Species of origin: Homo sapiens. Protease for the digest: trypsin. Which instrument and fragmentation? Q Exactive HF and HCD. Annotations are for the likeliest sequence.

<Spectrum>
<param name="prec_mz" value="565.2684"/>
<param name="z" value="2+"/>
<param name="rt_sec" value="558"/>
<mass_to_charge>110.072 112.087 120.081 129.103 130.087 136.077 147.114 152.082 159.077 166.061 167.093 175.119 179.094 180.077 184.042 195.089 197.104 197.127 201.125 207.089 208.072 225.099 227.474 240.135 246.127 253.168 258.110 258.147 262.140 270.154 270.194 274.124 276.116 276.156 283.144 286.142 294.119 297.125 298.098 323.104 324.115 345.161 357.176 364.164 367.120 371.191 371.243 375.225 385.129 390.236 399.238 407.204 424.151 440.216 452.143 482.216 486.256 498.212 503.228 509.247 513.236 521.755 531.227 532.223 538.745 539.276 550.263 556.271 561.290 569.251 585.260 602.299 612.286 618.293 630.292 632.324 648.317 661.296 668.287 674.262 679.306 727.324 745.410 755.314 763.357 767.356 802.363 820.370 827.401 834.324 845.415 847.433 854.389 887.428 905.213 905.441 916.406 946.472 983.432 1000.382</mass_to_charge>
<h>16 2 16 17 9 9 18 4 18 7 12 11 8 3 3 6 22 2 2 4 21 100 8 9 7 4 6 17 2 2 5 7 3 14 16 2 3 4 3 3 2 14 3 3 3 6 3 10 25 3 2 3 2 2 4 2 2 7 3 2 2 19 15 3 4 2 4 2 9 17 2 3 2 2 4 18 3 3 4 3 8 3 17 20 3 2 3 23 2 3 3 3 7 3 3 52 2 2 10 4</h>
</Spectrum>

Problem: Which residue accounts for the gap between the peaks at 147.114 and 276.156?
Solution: Here the gap is 129.042, a match for glutamate (E) with its residue mass of 129.043.

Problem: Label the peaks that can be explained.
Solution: 147.114 is y1 +K, 276.156 is y2 +E, 375.225 is y3 +V, 561.290 is y4 +E[Carbamidomethyl], 632.324 is y5 +A, 745.410 is y6 +I, 905.441 is y7 +C[Carbamidomethyl], 521.755 is y8++ +H, 225.099 is b2 +SH, 385.129 is b3 +C[Carbamidomethyl], 498.212 is b4 +I, 569.251 is b5 +A, 755.314 is b6 +E[Carbamidomethyl], 854.389 is b7 +V, 983.432 is b8 +E, 129.103 is y1-H2O, 130.087 is y1-NH3, 258.147 is y2-H2O, 887.428 is y7-H2O, 513.236 is y8-NH3++, 207.089 is b2-H2O, 367.120 is b3-H2O, 197.104 is a2, 727.324 is a6, 556.271 is parent-H2O++, 246.127 is internal-C[Carbamidomethyl]I-CO, 258.110 is internal-AE[Carbamidomethyl], 274.124 is internal-C[Carbamidomethyl]I, 286.142 is internal-E[Carbamidomethyl]V, 298.098 is internal-HC[Carbamidomethyl], 345.161 is internal-C[Carbamidomethyl]IA, 357.176 is internal-AE[Carbamidomethyl]V, 371.191 is internal-IAE[Carbamidomethyl], 482.216 is internal-HC[Carbamidomethyl]IA, 531.227 is internal-C[Carbamidomethyl]IAE[Carbamidomethyl], 110.072 is immonium H

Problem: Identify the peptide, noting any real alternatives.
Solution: SHC[Carbamidomethyl]IAE[Carbamidomethyl]VEK [0.90]

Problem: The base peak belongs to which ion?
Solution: You are looking at b2 at m/z 225.099, which corresponds to the first 2 residues (SH), charge 1+.

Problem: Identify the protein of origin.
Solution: Albumin (ALB, P02769, Bos taurus), residues 310 to 318.